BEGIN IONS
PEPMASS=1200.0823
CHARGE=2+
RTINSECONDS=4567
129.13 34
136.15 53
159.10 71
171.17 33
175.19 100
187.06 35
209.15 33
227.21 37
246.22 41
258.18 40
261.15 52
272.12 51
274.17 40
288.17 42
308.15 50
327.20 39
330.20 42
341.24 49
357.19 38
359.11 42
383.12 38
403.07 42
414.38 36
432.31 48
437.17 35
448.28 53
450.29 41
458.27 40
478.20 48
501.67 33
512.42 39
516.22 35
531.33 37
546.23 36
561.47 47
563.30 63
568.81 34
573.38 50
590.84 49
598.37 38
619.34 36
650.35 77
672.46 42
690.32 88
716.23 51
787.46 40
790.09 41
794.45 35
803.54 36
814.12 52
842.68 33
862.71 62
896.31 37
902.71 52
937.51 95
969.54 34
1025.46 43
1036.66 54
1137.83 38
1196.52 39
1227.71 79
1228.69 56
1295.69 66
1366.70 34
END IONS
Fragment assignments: y1 = 175.19 | b3 = 308.15 | y4 = 448.28 | b5 = 478.20 | y6 = 650.35 | y16 2+ = 790.09 | y9 = 937.51 | y10 = 1036.66 | y13 = 1295.69 | y14 = 1366.70
ID: YGSLGITEPDAGSDVSSLTTTATR - 0.99
PTMs: none; Chemical formula: C100H163N27O41; Monoisotopic mass: 2398.1500 Da; Error: +0.0 ppm; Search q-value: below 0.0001; Taxon: Mycolicibacterium smegmatis

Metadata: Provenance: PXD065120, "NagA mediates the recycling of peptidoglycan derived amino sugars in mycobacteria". The sample material stems from Mycolicibacterium smegmatis. Sample conditions: material: whole cells; medium: Middlebrook 7H9; time: mid-exponential phase (OD600 0.8); genotype: wild type. Proteins were proteolysed with trypsin. Analysis was carried out on Orbitrap Fusion. MS2 resolution: low (0.5 m/z tolerance).